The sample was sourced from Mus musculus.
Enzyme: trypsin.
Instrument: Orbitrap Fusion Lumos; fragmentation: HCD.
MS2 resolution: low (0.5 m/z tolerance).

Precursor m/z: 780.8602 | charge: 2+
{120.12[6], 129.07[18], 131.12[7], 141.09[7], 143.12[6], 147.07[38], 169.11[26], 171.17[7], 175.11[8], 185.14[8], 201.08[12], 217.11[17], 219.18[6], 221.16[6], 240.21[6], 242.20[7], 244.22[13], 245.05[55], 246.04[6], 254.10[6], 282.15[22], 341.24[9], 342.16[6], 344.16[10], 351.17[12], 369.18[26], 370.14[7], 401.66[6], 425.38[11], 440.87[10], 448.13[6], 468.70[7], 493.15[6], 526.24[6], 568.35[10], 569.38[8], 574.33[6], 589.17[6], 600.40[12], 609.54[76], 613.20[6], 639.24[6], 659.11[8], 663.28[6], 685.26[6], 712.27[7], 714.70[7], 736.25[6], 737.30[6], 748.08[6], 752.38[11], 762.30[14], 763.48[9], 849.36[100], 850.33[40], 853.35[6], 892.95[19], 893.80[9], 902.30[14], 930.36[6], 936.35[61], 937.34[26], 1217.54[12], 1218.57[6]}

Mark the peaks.
y1 at 175.11 | y3 at 448.13 | y6 at 752.38 | y7 at 849.36 | y7 2+ at 425.38 | y8 at 936.35 | y8 2+ at 468.70 | y11 at 1217.54 | y11 2+ at 609.54 | b2 at 245.05 | b3 at 344.16 | b7 at 712.27 | y11-H2O 2+ at 600.40 | a2 at 217.11 | y7 isotope at 850.33 | y8 isotope at 937.34 | y11 isotope at 1218.57

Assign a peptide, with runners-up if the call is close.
{"DEVPALSPGSC[Carbamidomethyl]C[Carbamidomethyl]LR": 0.99}

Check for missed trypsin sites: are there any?
None present.

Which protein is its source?
Kielin/chordin-like protein (Kcp, Q3U492), residues 1193 to 1206.

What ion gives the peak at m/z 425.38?
m/z 425.38 is labelled y7 2+, which refers to the last 7 residues (PGSCCLR), charge 2+.

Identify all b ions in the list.
b2, b3 and b7.